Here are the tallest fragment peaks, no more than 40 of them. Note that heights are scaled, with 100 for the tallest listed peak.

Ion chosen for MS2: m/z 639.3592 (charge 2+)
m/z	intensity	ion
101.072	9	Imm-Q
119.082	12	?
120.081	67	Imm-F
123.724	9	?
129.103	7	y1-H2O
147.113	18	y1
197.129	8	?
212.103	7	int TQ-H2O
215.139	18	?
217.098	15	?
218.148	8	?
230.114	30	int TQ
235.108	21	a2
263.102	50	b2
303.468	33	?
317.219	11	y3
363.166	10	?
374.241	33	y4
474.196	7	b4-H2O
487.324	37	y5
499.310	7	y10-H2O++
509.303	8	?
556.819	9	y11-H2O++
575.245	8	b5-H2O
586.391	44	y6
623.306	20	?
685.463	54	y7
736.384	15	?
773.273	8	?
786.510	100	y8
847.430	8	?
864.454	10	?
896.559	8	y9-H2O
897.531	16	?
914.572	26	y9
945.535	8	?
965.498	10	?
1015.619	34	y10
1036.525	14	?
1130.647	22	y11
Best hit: FDTQTVVLGGIK
Probability correct: 0.99
Monoisotopic mass: 1276.7027 Da
Error: +0.9 ppm
Intensity explained: 73%
Bonds covered: 10 of 11
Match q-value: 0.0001
Protein match: glutamine--fructose-6-phosphate transaminase (isomerizing) (Gfat2, Q9VAW3)
Neutral mass: 1276.704 Da
Residues whose order the peaks leave open: G10-I11

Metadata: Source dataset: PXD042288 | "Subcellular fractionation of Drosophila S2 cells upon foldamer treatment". Derived from Drosophila melanogaster. The study examines how synthetic foldamers that mimic double-stranded DNA affect the chromatin-bound proteome, with a focus on interference with the origin recognition complex. Drosophila cells were grown with 10 µM foldamer or without foldamer for 48 h, then separated into subcellular fractions for proteomic comparison. Sample details: material: cultured cells; medium: Schneider's Drosophila medium; time: 48 h. Digestion was done with trypsin. Instrument: Q Exactive HF; fragmentation: HCD.